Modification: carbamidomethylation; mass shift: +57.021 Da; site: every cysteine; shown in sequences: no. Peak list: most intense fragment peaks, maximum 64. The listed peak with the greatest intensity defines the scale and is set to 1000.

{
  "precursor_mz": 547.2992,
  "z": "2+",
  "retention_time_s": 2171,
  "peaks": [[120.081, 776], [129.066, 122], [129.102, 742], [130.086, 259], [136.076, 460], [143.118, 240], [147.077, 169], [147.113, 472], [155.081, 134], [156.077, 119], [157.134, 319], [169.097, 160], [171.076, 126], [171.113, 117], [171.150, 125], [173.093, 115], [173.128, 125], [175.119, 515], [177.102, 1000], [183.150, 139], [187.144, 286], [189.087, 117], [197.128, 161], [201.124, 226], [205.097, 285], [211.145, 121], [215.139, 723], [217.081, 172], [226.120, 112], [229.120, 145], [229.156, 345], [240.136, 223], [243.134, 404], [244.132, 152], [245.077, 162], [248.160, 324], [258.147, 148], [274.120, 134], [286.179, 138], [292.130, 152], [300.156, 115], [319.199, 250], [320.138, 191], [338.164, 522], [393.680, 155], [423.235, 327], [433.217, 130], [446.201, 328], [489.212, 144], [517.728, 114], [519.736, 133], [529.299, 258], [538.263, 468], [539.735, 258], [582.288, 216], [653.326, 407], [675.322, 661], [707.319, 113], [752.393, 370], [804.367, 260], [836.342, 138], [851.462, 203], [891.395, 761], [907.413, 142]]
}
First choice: ELVVASGYQK
Confidence: 0.99
Not ruled out: n/a
Modified residues: none; Chemical formula: C49H80N12O16; Precursor mass error: +2.1 ppm; Backbone bonds with an ion: 5 of 9; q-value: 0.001; Source protein: t-SNARE affecting a late Golgi compartment protein 2 (tlg2, A0ABP0AYK0)
Assignments: 147.11 y1 +K, 582.29 y5, 653.33 y6 +A, 752.39 y7 +V, 851.46 y8 +V, 243.13 b2 +EL, 129.10 y1-18, 130.09 y1-17, 258.15 y2-17, 215.14 a2, 136.08 immonium Y

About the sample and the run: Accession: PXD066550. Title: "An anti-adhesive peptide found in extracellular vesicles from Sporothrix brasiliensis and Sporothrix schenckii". The analysed material came from Sporothrix sp. Protease used: trypsin. Setup: Orbitrap Exploris 480, HCD.